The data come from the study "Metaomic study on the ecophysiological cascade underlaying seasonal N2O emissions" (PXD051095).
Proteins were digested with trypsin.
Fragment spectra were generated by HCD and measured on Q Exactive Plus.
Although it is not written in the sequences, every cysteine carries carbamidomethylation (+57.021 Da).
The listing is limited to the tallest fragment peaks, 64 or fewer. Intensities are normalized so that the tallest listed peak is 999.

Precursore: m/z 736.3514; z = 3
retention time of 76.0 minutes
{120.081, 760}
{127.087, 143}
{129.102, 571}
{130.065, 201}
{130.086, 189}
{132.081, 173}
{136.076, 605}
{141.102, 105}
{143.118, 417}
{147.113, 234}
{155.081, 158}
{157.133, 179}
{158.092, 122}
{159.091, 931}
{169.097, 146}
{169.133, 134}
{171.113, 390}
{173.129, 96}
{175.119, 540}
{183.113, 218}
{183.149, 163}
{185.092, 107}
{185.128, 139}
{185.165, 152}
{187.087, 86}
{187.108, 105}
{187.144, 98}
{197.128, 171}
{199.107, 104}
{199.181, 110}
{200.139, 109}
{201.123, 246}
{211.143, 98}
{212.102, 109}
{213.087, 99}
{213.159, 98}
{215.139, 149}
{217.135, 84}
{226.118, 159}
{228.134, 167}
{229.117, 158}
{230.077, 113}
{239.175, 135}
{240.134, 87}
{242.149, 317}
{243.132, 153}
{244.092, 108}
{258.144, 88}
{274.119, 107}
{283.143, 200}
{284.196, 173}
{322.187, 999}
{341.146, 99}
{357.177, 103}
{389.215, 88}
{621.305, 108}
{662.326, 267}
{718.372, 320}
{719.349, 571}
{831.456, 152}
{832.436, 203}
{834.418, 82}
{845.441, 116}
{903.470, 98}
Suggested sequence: LDWSDQTKNDTAIGPQDFR, very likely
Formula: C95H143N27O34; Cleavages seen: 8 of 18
Marked peaks:
322.187 → y2
159.091 → imm. W
120.081 → imm. F
719.349 → y6
175.119 → y1
242.149 → int. AIG
662.326 → y5
201.123 → a2
832.436 → y7
283.143 → y4²⁺
229.117 → b2
158.092 → y1-NH3
341.146 → int. PQD
903.470 → y8